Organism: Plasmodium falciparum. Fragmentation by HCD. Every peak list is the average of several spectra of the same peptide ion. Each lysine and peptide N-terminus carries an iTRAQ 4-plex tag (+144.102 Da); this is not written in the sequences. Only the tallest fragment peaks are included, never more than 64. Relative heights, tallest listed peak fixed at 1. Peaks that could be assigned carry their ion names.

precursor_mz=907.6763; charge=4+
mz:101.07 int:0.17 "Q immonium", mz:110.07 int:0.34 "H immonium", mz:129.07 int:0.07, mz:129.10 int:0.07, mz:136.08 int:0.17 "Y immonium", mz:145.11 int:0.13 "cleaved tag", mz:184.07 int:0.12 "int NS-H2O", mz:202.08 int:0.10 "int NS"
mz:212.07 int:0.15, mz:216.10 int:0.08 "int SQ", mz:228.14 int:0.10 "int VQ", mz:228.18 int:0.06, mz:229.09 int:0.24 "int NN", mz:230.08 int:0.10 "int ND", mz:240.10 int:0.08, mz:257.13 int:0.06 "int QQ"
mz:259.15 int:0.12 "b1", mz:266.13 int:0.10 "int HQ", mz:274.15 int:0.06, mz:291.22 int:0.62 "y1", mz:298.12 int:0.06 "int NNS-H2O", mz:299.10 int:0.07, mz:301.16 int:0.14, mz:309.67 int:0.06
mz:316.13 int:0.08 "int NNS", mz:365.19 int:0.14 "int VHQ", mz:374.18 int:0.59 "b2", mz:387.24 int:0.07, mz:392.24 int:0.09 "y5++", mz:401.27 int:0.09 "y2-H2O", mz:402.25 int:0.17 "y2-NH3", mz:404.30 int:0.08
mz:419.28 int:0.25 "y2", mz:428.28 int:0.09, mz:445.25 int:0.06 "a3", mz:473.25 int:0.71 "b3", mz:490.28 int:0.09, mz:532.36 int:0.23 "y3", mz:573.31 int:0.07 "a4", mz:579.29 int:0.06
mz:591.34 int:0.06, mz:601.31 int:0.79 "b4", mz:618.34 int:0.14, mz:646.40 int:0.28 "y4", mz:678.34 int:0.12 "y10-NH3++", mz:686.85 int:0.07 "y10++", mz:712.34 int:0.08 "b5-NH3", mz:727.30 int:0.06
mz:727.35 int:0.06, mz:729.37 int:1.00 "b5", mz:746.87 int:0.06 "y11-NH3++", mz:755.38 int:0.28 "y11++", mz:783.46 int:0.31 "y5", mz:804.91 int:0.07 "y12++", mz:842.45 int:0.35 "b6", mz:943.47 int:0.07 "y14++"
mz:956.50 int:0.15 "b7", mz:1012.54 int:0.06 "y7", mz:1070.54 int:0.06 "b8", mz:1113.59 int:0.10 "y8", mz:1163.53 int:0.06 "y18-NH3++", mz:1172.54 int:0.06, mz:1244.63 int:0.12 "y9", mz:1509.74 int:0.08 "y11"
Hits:
- NDVQQINNSQNNNDNYVHQMTNDHNIQK - very strong
Modified residues: only the fixed ones; Monoisotopic mass: 3626.6760 Da; Explained intensity: 86%; Bond coverage: 20 of 27; Residues the ladder does not order: S9-D14, N15-Y16, N22-D23